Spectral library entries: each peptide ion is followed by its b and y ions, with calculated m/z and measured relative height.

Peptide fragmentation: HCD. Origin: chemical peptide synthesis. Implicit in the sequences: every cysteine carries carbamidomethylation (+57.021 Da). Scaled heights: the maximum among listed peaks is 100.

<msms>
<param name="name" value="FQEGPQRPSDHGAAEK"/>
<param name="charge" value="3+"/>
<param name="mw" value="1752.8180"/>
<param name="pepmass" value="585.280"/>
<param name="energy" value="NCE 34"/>
<mz>739.842 739.853 675.331 276.134 612.310 646.821 475.251 147.113 347.193 803.882 911.422 804.363 418.230 405.177 364.172 704.324 534.265 456.215 727.337 598.294 814.369 462.198 1142.522 668.805</mz>
<i>100 100 67 36 34 18 16 15 14 12 11 10 7 6 6 4 3 2 2 2 2 2 2 2</i>
<assignment>"b14^2" "y14^2" "y13^2" "b2" "y6" "y12^2" "y5" "y1" "y3" "y15^2" "y9" "b15^2" "y4" "b3" "y7^2" "b13^2" "y10^2" "y9^2" "y7" "y11^2" "y8" "b4" "b10" "b12^2"</assignment>
</msms>

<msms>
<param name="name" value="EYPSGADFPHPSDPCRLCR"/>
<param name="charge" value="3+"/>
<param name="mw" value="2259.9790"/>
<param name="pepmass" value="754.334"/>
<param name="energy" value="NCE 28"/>
<mz>984.944 431.213 697.824 771.359 936.417 892.901 580.769 861.418 828.872 293.113 864.391 976.445 175.119 649.298 534.219 1400.575</mz>
<i>100 76 51 45 40 33 27 23 22 13 7 6 4 4 3 2</i>
<assignment>"y17^2" "y6^2" "y11^2" "y12^2" "y16^2" "y15^2" "y9^2" "y6" "y13^2" "b2" "y14^2" "y7" "y1" "y10^2" "b5" "b13"</assignment>
</msms>

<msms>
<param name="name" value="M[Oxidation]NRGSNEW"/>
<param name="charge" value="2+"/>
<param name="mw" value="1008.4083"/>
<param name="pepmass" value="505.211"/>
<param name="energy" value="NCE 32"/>
<mz>805.326 676.283 205.097 562.240 403.167 418.187 475.208 338.645 862.380 748.337</mz>
<i>100 61 61 13 8 7 4 4 4 3</i>
<assignment>"b7" "b6" "y1" "b5" "b7^2" "b3" "b4" "b6^2" "y7" "y6"</assignment>
</msms>

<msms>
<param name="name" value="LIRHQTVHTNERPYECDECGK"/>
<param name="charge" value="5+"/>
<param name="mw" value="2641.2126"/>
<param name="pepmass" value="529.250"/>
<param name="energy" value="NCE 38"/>
<mz>364.165 204.134 147.113 493.208 625.659 375.224 608.234 848.510 829.333 598.911 768.265 778.809 717.345 383.277 520.335 582.645 324.701 749.442 493.288 329.195 260.671</mz>
<i>100 98 69 50 40 40 38 35 34 32 25 23 22 22 21 18 18 18 17 16 14</i>
<assignment>"y3" "y2" "y1" "y4" "b15^3" "b6^2" "y5" "b7" "y13^2" "y14^3" "y6" "y12^2" "b17^3" "b3" "b4" "b14^3" "b5^2" "b6" "b8^2" "b8^3" "b4^2"</assignment>
</msms>

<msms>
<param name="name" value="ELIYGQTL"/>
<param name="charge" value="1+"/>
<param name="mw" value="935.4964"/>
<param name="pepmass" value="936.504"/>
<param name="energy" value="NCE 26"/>
<mz>356.218 581.293 243.134 704.361 805.409 694.377 519.281 361.208 576.303 233.150 418.230 132.102 807.461</mz>
<i>100 98 56 45 38 30 28 25 17 15 13 5 1</i>
<assignment>"b3" "y5" "b2" "b6" "b7" "y6" "b4" "y3" "b5" "y2" "y4" "y1" "y7"</assignment>
</msms>